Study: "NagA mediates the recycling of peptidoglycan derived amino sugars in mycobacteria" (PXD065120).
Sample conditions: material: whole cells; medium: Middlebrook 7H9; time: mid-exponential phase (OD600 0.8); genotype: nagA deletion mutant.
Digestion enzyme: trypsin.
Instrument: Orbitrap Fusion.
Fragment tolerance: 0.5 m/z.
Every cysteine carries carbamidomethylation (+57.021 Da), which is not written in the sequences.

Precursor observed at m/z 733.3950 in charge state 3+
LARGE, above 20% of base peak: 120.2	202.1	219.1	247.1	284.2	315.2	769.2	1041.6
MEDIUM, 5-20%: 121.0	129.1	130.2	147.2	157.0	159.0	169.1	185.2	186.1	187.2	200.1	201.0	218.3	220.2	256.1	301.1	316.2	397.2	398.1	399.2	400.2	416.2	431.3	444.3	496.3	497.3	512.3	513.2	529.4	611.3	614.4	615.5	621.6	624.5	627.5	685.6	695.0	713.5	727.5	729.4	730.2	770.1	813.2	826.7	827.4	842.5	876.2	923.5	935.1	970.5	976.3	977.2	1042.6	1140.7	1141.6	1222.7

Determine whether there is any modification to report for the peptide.
No, nothing to report.

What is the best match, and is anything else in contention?
1) FVSNVDPADLVAKLDGLEPAK: confident

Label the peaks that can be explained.
120.2: imm F
129.1: y1-H2O
147.2: y1
200.1: y2-H2O
218.3: y2
219.1: a2
247.1: b2
315.2: y3
444.3: y4
529.4: b5-H2O
614.4: y6
615.5: y6 isotope
627.5: y12^2+
727.5: parent-H2O^3+
729.4: y7
769.2: y15^2+
826.7: y16^2+
842.5: y8
876.2: y17^2+
970.5: y9
1041.6: y10
1042.6: y10 isotope
1140.7: y11
1141.6: y11 isotope

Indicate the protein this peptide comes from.
Glucose-6-phosphate isomerase (pgi, A0R3N9), residues 179 to 199.